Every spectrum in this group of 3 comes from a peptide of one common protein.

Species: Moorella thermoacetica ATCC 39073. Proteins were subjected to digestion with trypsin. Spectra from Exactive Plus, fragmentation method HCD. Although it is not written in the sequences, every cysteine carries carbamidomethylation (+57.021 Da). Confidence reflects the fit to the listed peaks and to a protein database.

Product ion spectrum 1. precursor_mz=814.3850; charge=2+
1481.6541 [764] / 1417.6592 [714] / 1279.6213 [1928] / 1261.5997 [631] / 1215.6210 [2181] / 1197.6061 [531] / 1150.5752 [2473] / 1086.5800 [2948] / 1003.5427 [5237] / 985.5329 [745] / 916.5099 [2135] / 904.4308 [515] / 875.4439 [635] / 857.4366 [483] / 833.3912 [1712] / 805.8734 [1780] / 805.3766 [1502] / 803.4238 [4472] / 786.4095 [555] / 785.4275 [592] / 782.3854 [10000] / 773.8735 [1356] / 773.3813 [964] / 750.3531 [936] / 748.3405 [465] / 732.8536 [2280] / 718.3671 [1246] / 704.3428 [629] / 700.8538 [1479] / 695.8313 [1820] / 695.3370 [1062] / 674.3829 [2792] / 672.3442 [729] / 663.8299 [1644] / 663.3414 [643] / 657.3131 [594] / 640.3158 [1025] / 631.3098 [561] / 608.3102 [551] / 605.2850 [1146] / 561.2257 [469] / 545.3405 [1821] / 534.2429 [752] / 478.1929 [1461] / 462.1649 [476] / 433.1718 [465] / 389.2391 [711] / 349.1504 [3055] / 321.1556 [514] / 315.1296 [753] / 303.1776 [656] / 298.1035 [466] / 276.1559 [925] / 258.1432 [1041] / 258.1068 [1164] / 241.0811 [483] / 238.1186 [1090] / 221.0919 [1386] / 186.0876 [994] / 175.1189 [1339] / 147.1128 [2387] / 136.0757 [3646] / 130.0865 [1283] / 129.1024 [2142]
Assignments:
147.1128: y1+ +K
276.1559: y2+ +E
389.2391: y3+ +L
545.3405: y4+ +R
674.3829: y5+ +E
803.4238: y6+ +E
916.5099: y7+ +I
1003.5427: y8+ +S
1150.5752: y9+ +M[+15.9949]
1279.6213: y10+ +E
640.3158: y10++
704.3428: y11++ +Q
732.8536: y12++ +G
221.0919: b2+ +YG
349.1504: b3+ +Q
478.1929: b4+ +E
1481.6541: b12+
129.1024: y1-H2O+
130.0865: y1-NH3+
258.1432: y2-H2O+
985.5329: y8-H2O+
1086.5800: y9-CH4SO+
1215.6210: y10-CH4SO+
1261.5997: y10-H2O+
608.3102: y10-CH4SO++
631.3098: y10-H2O++
672.3442: y11-CH4SO++
695.3370: y11-H2O++
695.8313: y11-NH3++
700.8538: y12-CH4SO++
1417.6592: b12-CH4SO+
321.1556: a3+
782.3854: precursor-CH4SO++
805.3766: precursor-H2O++
805.8734: precursor-NH3++
186.0876: GQ internal
258.1068: QE internal
315.1296: GQE internal
462.1649: GQEM[+15.9949] internal
136.0757: immonium Y
Possible sequences:
  YGQEM[+15.9949]SIEERLEK - near certain

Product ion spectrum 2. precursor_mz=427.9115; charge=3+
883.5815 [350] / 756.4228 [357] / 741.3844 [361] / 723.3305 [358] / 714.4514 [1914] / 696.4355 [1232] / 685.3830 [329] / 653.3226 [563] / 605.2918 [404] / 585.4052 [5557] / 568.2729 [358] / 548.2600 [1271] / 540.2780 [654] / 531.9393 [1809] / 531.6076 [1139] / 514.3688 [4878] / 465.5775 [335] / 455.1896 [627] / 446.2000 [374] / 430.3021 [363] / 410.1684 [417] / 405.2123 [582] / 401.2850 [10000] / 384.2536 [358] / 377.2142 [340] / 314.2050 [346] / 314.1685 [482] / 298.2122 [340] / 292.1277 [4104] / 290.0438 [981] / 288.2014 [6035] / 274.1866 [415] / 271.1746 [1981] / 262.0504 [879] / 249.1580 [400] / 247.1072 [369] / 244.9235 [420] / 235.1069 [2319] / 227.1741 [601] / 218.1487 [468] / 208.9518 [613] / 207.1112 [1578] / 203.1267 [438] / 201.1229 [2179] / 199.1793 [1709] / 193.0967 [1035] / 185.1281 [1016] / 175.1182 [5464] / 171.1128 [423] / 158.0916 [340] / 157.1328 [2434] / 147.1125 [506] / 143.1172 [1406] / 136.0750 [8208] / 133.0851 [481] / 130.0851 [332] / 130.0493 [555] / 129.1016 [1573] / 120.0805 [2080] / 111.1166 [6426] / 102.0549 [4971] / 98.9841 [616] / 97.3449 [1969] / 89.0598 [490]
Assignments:
175.1182: y1+ +R
288.2014: y2+ +I
401.2850: y3+ +L
514.3688: y4+ +L
585.4052: y5+ +A
714.4514: y6+ +E
235.1069: b2+ +YA
292.1277: b3+ +G
455.1896: b4+ +Y
568.2729: b5+ +L
158.0916: y1-NH3+
271.1746: y2-NH3+
696.4355: y6-H2O+
207.1112: a2+
540.2780: a5+
157.1328: AL-CO internal
185.1281: AL internal
199.1793: LL-CO internal
227.1741: LL internal
298.2122: ALL internal
314.1685: LEA internal
405.2123: AGYL internal
102.0549: immonium E
136.0750: immonium Y
Possible sequences:
  YAGYLEALLIR - near certain

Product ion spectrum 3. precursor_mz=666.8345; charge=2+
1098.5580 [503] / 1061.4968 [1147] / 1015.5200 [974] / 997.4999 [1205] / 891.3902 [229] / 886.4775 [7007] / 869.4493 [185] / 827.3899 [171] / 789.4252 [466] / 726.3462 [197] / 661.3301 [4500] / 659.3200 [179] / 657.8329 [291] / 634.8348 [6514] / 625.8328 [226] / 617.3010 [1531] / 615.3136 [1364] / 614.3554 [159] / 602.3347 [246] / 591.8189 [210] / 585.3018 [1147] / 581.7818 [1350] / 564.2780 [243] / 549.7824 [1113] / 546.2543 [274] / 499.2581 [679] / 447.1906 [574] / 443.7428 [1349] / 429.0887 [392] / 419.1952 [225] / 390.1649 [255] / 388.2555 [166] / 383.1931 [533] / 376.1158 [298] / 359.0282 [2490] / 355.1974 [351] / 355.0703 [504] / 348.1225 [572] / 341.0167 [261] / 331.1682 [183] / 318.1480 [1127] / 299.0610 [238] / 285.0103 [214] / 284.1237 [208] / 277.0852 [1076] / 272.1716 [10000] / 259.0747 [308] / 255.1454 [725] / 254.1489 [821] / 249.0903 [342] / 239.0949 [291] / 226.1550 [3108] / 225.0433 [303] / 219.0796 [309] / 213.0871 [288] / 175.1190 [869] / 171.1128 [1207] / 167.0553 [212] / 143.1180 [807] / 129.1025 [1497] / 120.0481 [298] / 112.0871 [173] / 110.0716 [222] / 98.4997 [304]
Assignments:
175.1190: y1+ +R
272.1716: y2+ +P
564.2780: y4+ +YE
661.3301: y5+ +P
331.1682: y5++
789.4252: y6+ +K
886.4775: y7+ +P
443.7428: y7++
1015.5200: y8+ +E
581.7818: y9++ +M[+15.9949]
617.3010: y10++ +A
171.1128: b2+ +VA
318.1480: b3+ +M[+15.9949]
447.1906: b4+ +E
1061.4968: b9+
255.1454: y2-NH3+
869.4493: y7-NH3+
499.2581: y8-H2O++
1098.5580: y9-CH4SO+
549.7824: y9-CH4SO++
585.3018: y10-CH4SO++
254.1489: b3-CH4SO+
383.1931: b4-CH4SO+
997.4999: b9-CH4SO+
143.1180: a2+
419.1952: a4+
634.8348: precursor-CH4SO++
657.8329: precursor-H2O++
219.0796: AM[+15.9949] internal
226.1550: PK internal
249.0903: M[+15.9949]E-CO internal
259.0747: M[+15.9949]E-H2O internal
277.0852: M[+15.9949]E internal
348.1225: AM[+15.9949]E internal
355.1974: EPK internal
390.1649: PYE internal
615.3136: PKPYE internal
112.0871: immonium R-NH3
Possible sequences:
  VAM[+15.9949]EPKPYEPR - near certain

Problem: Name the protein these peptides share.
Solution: Xylose isomerase (Moth_2026, Q2RGW7).

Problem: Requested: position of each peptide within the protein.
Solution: YGQEMSIEERLEK (47-59), VAMEPKPYEPR (186-196), YAGYLEALLIR (353-363).

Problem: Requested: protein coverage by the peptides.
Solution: Covered: 35 of 380 residues = 9%.